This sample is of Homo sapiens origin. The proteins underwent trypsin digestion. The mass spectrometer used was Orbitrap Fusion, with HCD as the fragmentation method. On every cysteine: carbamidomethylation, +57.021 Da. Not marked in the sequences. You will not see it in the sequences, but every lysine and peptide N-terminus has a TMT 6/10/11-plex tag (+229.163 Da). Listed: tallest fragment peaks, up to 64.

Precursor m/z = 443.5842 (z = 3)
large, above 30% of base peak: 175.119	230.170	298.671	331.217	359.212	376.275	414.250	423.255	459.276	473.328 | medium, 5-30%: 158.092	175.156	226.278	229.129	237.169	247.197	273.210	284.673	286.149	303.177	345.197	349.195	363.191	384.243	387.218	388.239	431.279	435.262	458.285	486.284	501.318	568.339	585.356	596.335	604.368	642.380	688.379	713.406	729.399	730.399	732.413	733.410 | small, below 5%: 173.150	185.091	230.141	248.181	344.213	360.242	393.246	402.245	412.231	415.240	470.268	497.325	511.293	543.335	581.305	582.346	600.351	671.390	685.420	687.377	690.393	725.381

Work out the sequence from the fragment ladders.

Since the precursor at m/z 443.5842 has charge 3+, its neutral mass is 1327.731 Da.

With water plus a proton (19.018) as the starting point, the y ladder from the C-terminus reads:
y1 376.275: +357.257 = K(+229.16)
y2 473.328: +97.053 = P
y3 604.368: +131.040 = M
y4 733.410: +129.042 = E
From the final y ion to the whole peptide (MH+): 595.33 = a gap, not read here

The b ladder begins at 1.007 (a proton) and is read from the N-terminus:
b2 388.239: +387.232 = possibly A + S, or G + T, after taking off the terminal +229.16 (order not shown)
b3 459.276: +71.037 = A
b4 596.335: +137.059 = H
b5 725.381: +129.046 = E
From the last b ion up to MH+ less water: 585.35 = a gap, not read here

These singly charged ions give only part of the sequence: (387.232 Da)AHEMPK.

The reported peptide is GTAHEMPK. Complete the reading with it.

387.232: (tmt)-GT, 387.232 by calculation
Its calculated mass is 1327.732 Da, and the precursor gives 1327.731.

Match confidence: 0.98
Explained peaks: b3 at 459.276, y2 at 473.328, intact tag at 230.170, b4++ at 298.671, y1 at 376.275, b5++ at 363.191, a3 at 431.279, b4 at 596.335, b2 at 388.239, y4 at 733.410, y2++ at 237.169, y3 at 604.368, a4 at 568.339, b5 at 725.381, a2 at 360.242